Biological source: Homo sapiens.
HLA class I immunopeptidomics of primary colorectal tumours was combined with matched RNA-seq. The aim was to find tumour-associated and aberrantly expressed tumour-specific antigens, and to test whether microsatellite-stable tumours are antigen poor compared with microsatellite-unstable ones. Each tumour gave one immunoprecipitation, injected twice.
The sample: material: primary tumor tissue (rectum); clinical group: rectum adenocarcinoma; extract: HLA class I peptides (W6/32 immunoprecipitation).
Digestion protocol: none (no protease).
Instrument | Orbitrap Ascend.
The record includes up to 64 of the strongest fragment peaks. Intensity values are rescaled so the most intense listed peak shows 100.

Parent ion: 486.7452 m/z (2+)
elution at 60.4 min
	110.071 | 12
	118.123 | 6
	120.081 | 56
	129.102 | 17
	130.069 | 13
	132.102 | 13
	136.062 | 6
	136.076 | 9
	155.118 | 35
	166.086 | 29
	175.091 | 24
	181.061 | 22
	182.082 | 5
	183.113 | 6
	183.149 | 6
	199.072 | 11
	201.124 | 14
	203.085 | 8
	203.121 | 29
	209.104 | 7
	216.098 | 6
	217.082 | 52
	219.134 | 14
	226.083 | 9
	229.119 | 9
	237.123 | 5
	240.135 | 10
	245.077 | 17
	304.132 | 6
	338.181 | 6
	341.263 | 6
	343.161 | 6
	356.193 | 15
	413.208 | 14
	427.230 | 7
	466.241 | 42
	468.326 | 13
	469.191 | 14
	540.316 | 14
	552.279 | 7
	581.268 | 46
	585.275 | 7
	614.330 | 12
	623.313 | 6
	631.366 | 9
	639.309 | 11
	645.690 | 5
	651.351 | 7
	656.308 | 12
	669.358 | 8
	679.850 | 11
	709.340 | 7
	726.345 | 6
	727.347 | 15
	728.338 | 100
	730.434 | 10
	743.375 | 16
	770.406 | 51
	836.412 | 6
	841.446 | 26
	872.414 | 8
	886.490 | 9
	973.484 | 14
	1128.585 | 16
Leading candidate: MATELAHSL
Certainty: 99%
Explained intensity: 22%
Bond coverage: 8 of 8
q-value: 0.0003
Protein: Phosphorylase b kinase regulatory subunit alpha, skeletal muscle isoform (PHKA1, P46020)
Measured neutral mass: 971.476 Da
Stretches of unproven order: none
Matched peaks: 110.071 H immonium; 132.102 y1; 175.091 a2; 201.124 y2-H2O; 203.085 b2; 219.134 y2; 304.132 b3; 338.181 y3-H2O; 356.193 y3; 427.230 y4; 540.316 y5; 651.351 y6-H2O; 669.358 y6; 770.406 y7; 841.446 y8